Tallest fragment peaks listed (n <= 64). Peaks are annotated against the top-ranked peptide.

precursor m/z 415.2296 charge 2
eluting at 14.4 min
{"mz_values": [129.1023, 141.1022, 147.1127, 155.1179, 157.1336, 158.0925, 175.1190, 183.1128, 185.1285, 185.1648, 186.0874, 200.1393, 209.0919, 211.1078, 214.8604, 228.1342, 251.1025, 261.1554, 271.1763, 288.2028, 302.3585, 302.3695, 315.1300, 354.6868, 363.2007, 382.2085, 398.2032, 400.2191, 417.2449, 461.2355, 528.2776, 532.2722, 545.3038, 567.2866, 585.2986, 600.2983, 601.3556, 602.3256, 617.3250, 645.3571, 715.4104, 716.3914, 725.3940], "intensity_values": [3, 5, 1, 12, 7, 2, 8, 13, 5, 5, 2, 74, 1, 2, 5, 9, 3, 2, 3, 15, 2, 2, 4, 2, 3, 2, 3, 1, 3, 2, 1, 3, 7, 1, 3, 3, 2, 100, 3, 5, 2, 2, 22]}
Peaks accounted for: [(175.1190, "y1"), (288.2028, "y2"), (417.2449, "y3"), (545.3038, "y4"), (602.3256, "y5"), (715.4104, "y6"), (228.1342, "b2"), (158.0925, "y1-NH3"), (271.1763, "y2-NH3"), (400.2191, "y3-NH3"), (528.2776, "y4-NH3"), (585.2986, "y5-NH3"), (211.1078, "b2-NH3"), (200.1393, "a2"), (186.0874, "int(GQ)"), (315.1300, "int(GQE)")]
Hits:
1. NIGQELR (0.99)
Modified residues: none
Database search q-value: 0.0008
Precursor neutral mass: 828.445 Da

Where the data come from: Biological source: Legionella pneumophila. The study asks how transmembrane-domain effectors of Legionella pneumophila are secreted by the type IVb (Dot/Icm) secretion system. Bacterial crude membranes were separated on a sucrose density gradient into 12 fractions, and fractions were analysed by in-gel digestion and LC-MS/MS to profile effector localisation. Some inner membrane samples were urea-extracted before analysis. The enzyme used for digestion was trypsin. Tandem mass spectra were obtained on Q Exactive by means of HCD fragmentation.